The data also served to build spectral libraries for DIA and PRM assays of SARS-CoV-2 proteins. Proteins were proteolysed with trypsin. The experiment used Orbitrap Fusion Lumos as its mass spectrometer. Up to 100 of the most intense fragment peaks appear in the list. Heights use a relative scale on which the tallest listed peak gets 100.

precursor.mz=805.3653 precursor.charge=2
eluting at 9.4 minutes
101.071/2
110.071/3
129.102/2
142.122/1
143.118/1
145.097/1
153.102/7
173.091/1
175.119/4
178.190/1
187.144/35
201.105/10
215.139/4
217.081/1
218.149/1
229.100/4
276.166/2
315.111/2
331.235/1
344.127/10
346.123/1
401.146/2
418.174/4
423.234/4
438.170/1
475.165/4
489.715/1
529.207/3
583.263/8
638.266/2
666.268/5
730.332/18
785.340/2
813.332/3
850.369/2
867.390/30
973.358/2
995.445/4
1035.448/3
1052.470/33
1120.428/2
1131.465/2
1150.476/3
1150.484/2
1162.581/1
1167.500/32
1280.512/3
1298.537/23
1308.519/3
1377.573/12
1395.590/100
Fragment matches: y11 1395.59 | a2 187.14 | y8 1052.47 | y9 1167.50 | y6 867.39 | y10 1298.54 | y5 730.33 | y11-H2O 1377.57 | internal-PM-CO 201.11 | internal-PMD 344.13 | y4 583.26 | internal-PMDGQH 666.27 | y3 423.23 | y1 175.12 | y7 995.45 | b2 215.14 | internal-PM 229.10 | internal-PMDGQ 529.21 | y9-NH3 1150.48 | y8-NH3 1035.45 | H immonium 110.07 | y6-NH3 850.37 | internal-PMDG 401.15 | Q immonium 101.07 | y2 276.17 | internal-DGQH 438.17 | y7-NH3^2+ 489.72
Possible peptides: {"TIPMDGQHFC[Carbamidomethyl]FTR": "99%"}
Modified residues: carbamidomethylation on C10; Elemental formula: C70H104N20O20S2; Precursor mass error: -1.0 ppm; Backbone bonds with an ion: 11 of 12; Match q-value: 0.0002; Neutral mass: 1608.716 Da